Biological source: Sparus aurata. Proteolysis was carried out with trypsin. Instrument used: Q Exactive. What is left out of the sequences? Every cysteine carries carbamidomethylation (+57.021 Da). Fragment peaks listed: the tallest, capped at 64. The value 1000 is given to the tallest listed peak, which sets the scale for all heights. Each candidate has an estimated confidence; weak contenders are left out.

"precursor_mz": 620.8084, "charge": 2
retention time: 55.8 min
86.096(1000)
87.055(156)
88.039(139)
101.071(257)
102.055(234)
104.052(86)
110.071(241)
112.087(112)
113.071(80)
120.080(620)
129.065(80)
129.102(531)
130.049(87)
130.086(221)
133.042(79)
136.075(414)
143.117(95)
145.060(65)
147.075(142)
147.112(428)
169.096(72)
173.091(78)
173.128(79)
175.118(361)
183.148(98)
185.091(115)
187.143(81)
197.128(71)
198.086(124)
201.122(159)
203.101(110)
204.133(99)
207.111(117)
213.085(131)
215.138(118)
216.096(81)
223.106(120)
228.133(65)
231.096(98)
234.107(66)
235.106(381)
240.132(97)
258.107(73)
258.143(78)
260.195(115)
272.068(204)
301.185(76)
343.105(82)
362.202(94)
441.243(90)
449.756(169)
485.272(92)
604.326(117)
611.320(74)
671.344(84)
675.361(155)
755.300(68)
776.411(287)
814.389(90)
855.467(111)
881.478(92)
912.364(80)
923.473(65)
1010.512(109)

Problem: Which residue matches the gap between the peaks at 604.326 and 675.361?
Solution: A gap of 71.035 fits alanine (A), residue mass 71.037.

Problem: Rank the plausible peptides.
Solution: ETSFTAELNTK, 0.99

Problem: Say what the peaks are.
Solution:
y1	147.112
y3	362.202
y5	604.326
y6	675.361
y7	776.411
y8	923.473
y9	1010.512
b2	231.096
y1-H2O	129.102
y1-NH3	130.086
b2-H2O	213.085
a1	102.055
a2	203.101
immonium L/I	86.096
immonium N	87.055
immonium F	120.080

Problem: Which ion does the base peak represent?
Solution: For m/z 86.096, the assignment is immonium L/I: the immonium ion of leucine or isoleucine.

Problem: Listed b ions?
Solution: b2.